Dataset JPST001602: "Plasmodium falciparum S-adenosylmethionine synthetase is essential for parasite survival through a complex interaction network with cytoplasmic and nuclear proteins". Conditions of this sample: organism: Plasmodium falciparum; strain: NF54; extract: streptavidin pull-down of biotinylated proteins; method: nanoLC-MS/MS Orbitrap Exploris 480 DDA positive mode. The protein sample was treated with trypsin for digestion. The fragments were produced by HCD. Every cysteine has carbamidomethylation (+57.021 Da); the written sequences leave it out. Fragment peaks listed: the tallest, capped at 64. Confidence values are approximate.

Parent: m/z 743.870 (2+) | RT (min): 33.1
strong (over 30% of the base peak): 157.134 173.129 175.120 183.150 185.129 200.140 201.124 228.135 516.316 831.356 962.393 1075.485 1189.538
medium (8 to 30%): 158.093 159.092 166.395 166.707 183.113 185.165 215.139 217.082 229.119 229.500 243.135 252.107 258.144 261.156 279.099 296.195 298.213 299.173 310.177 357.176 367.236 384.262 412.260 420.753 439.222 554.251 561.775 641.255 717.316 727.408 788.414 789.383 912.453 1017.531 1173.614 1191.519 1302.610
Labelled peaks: y3 +YEK (439.222) | y4 +D (554.251) | y5 +Y (717.316) | y6 +N (831.356) | y7 +M (962.393) | y8 +I (1075.485) | y9 +N (1189.538) | y10 +L (1302.610) | b2 +IA (185.129) | b3 +L (298.213) | b4 +N (412.260) | y2-H2O (258.144) | a2 (157.134) | a4 (384.262) | int(ALN) (299.173)
First choice: IALNIMNYDYEK (0.99)
Theoretical neutral mass: 1485.7174 Da | Explained intensity: 42% | Bond coverage: 8 of 11 | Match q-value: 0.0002 | Precursor neutral mass: 1485.725 Da | Order not fixed by the main ion series: I1-A2, Y10-K12